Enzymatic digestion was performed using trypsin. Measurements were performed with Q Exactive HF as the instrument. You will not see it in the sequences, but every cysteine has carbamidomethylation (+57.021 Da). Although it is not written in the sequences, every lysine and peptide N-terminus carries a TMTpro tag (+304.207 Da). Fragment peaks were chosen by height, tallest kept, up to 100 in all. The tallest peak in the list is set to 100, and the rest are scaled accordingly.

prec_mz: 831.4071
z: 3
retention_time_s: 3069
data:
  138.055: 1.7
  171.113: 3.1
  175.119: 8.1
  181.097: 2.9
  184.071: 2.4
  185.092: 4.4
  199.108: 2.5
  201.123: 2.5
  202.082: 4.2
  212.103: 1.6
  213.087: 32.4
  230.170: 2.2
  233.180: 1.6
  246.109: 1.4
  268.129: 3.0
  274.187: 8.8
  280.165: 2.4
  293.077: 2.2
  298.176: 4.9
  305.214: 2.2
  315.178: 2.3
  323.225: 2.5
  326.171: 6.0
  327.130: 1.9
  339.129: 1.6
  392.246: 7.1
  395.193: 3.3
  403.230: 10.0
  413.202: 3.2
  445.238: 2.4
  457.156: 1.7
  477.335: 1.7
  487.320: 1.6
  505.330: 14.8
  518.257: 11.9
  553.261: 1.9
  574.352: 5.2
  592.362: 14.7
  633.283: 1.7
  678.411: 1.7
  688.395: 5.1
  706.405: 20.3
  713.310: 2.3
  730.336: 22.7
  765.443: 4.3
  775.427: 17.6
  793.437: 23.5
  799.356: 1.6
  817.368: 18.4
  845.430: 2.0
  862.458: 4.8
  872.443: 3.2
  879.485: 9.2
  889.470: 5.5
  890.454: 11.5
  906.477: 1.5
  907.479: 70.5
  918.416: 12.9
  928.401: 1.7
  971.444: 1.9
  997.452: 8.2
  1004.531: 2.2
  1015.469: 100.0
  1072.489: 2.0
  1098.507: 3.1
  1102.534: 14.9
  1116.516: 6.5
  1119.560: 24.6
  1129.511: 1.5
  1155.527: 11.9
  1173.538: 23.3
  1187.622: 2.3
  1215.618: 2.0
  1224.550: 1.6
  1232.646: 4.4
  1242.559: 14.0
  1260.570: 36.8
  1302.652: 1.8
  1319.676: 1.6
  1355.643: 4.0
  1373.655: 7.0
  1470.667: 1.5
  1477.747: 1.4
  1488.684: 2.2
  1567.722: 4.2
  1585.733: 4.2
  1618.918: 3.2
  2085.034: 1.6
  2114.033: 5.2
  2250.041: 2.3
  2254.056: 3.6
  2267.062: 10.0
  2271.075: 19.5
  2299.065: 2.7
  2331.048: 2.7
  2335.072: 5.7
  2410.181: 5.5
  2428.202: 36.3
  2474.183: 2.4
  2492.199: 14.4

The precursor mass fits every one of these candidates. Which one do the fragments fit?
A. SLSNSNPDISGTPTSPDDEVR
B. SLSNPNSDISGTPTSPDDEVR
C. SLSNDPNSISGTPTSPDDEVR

SLSNSNPDISGTPTSPDDEVR, option A. Matched b and y fragment ions: 26 for A, 23 for B and 21 for C.

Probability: 0.99
Fragment annotation: 171.11 -> internal TP-CO | 175.12 -> y1 | 181.10 -> internal TP-H2O | 184.07 -> internal SN-H2O | 185.09 -> internal SP | 199.11 -> internal TP | 201.12 -> internal LS | 202.08 -> internal SN | 212.10 -> internal NP | 213.09 -> internal PD | 246.11 -> internal SGT | 274.19 -> y2 | 305.21 -> tag ion | 326.17 -> internal PDI | 327.13 -> internal NPD | 392.25 -> b1 | 403.23 -> y3 | 413.20 -> internal PDIS | 457.16 -> internal PDDE | 477.34 -> a2 | 487.32 -> b2-H2O | 505.33 -> b2 | 518.26 -> y4 | 574.35 -> b3-H2O | 592.36 -> b3 | 633.28 -> y5 | 678.41 -> a4 | 688.40 -> b4-H2O | 706.41 -> b4 | 713.31 -> y6-NH3 | 730.34 -> y6 | 765.44 -> a5 | 775.43 -> b5-H2O | 793.44 -> b5 | 799.36 -> y7-H2O | 817.37 -> y7 | 879.49 -> a6 | 889.47 -> b6-H2O | 890.45 -> b6-NH3 | 907.48 -> b6 | 918.42 -> y8 | 997.45 -> y9-H2O | 1004.53 -> b7 | 1015.47 -> y9 | 1098.51 -> y10-H2O | 1102.53 -> b8-NH3 | 1116.52 -> y10 | 1119.56 -> b8 | 1155.53 -> y11-H2O | 1173.54 -> y11 | 1215.62 -> b9-NH3 | 1232.65 -> b9 | 1242.56 -> y12-H2O | 1260.57 -> y12 | 1302.65 -> b10-NH3 | 1319.68 -> b10 | 1355.64 -> y13-H2O | 1373.66 -> y13 | 1470.67 -> y14-H2O | 1477.75 -> b12 | 1488.68 -> y14 | 1567.72 -> y15-H2O | 1585.73 -> y15 | 2492.20 -> precursor